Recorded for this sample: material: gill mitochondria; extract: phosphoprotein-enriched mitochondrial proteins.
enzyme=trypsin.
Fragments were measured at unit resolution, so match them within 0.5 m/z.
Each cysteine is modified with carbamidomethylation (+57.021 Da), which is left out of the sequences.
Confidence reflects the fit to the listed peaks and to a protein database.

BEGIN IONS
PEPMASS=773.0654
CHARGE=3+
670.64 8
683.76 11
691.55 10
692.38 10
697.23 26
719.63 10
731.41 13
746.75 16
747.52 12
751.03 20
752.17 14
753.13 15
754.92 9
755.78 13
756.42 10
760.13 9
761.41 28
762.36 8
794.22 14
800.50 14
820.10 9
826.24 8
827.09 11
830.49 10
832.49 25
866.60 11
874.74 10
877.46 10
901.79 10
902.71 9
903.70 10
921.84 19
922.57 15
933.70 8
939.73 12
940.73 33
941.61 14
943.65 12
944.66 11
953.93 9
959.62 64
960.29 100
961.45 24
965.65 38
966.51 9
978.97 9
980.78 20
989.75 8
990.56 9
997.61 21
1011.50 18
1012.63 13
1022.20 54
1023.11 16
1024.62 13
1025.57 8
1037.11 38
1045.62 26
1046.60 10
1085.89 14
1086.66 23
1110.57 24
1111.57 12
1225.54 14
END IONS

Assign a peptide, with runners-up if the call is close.
ILILDEATAAVDMETDDLIQK
P(correct): 99%

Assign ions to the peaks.
  670.64 b_13-NH3++
  697.23 b_6+
  731.41 y_6+
  832.49 y_7+
  940.73 b_9+
  941.61 b_9+ M+1
  965.65 b_18++
  989.75 y_18++
  1011.50 b_10+
  1012.63 b_10+ M+1
  1022.20 b_19++
  1037.11 y_19-H2O++
  1110.57 b_11+
  1111.57 b_11+ M+1
  1225.54 b_12+

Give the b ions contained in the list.
b6, b9, b10, b11, b12, b18 and b19.

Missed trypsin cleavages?
None.

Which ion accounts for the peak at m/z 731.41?
The peak at m/z 731.41 comes from y_6+, that is, the last 6 residues (DDLIQK), charge 1+.